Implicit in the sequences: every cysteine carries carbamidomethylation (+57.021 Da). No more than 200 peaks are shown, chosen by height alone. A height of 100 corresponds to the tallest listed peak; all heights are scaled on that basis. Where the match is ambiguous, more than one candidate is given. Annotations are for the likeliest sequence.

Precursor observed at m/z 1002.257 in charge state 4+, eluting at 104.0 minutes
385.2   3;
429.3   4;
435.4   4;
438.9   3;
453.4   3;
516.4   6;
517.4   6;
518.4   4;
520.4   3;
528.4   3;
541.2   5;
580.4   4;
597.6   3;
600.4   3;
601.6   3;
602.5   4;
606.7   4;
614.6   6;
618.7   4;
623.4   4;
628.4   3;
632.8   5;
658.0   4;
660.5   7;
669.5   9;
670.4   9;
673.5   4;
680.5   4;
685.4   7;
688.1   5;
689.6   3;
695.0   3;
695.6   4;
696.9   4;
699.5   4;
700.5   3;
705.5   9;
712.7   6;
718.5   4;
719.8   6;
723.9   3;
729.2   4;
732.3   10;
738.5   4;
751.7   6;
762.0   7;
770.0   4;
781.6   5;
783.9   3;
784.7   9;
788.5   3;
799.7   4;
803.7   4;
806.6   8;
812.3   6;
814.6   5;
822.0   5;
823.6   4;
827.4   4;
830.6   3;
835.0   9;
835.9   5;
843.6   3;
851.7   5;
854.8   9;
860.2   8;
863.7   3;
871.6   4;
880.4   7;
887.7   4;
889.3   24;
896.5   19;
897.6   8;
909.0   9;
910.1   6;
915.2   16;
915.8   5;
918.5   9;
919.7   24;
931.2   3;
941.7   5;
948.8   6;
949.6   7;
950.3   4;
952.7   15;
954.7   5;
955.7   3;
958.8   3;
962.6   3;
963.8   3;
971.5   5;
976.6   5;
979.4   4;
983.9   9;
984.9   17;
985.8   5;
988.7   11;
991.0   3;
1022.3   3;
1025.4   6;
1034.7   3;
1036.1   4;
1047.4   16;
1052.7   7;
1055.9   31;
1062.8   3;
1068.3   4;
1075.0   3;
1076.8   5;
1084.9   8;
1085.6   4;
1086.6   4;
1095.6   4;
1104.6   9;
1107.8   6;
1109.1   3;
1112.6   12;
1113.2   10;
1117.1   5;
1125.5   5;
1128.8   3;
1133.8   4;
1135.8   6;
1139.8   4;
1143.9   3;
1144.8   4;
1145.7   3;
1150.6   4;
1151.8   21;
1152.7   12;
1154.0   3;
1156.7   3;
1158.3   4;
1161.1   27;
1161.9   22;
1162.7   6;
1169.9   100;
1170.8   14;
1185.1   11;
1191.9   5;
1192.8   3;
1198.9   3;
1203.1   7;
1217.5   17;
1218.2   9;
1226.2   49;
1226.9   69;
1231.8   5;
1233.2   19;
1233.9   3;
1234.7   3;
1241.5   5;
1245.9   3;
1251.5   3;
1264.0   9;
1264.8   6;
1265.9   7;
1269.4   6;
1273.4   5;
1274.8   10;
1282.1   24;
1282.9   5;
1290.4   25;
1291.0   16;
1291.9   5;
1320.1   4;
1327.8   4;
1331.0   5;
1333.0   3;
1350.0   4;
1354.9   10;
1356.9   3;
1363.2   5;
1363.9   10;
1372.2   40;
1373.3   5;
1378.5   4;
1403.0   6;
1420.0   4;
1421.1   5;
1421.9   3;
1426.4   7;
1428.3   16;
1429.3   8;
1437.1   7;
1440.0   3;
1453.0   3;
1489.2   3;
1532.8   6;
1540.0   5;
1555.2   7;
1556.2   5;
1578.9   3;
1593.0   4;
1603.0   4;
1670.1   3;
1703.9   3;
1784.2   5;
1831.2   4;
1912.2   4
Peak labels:
y21++: 1169.9
y35-H2O+++: 1226.9
y22++: 1226.2
y19++: 1055.9
y23++: 1290.4
y16++: 919.7
b13: 1151.8
y24+++: 915.2
y25++ or b28-H2O++: 1428.3
y25+++: 952.7
b13 M+1: 1152.7
y20++: 1112.6
b37+++: 1274.8
y6: 669.5
b25-H2O++ or b25-NH3++: 1264.0
b17++: 835.0
y4: 541.2
Proposed peptide: SSK(+8.01)PSEAGVGSGVIYQINNNSAYIVTNNHVIDGANEIR(+10.01)
Confidence: 0.99
Mods: a heavy SILAC label on K3 and a heavy SILAC label on R38
Elemental formula: C158[13C]12H271N45[15N]6O60
Protein: Serine protease HtrA-like (NWMN_1621, A0A0H3K902)
Location: 116-153
Species: Staphylococcus aureus
Neutral mass: 4004.999 Da
Stretches of unproven order: S1-V13, N20-A22, Y23-D32, G33-A34, N35-I37

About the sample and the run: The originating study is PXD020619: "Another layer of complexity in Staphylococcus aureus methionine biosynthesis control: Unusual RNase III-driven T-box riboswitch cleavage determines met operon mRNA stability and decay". This sample is of Staphylococcus aureus subsp. aureus str. Newman origin. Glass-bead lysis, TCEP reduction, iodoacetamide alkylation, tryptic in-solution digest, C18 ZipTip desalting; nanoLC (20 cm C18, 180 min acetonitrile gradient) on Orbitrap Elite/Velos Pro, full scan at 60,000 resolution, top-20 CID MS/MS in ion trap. Enzyme: trypsin. Fragmentation mode: CID. Fragment m/z values are accurate only to about 0.5.